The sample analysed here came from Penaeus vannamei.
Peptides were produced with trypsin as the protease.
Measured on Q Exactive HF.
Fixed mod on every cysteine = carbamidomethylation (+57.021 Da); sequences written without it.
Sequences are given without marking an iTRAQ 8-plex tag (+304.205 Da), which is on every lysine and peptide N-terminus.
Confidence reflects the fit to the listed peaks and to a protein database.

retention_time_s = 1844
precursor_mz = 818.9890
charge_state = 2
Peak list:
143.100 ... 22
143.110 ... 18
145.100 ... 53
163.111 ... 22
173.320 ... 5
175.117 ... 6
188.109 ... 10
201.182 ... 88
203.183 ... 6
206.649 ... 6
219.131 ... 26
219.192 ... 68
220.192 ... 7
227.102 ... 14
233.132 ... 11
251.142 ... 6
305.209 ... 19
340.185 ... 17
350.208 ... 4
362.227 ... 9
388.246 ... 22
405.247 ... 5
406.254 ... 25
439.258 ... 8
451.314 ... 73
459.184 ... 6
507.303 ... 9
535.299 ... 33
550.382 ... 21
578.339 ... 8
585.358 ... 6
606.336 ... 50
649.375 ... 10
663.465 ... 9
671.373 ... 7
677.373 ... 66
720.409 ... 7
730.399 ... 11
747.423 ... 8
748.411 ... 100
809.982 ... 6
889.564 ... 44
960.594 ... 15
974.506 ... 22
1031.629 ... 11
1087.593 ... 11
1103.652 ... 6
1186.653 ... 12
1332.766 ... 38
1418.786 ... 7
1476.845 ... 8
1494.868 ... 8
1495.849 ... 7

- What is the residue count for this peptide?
  Its length is 10 residues.

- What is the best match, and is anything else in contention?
  TEAAAPEIVK, 99%

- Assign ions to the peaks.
  227.102	PE internal
305.209	intact tag
340.185	PEI internal
406.254	b1
451.314	y1
507.303	a2
535.299	b2
550.382	y2
578.339	a3
606.336	b3
649.375	a4
663.465	y3
677.373	b4
720.409	a5
730.399	b5-H2O
748.411	b5
809.982	p-H2O²⁺
889.564	y5
960.594	y6
974.506	b7
1031.629	y7
1087.593	b8
1186.653	b9

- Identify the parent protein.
  Polysialoglycoprotein (C7M84_013889, A0A423SUV4), residues 165 to 174.

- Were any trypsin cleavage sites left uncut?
  No, none.

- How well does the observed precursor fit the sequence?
  Referenced to the computed m/z of 818.9901, the error is -1.4 ppm.

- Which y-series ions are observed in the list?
  y1, y2, y3, y5, y6 and y7.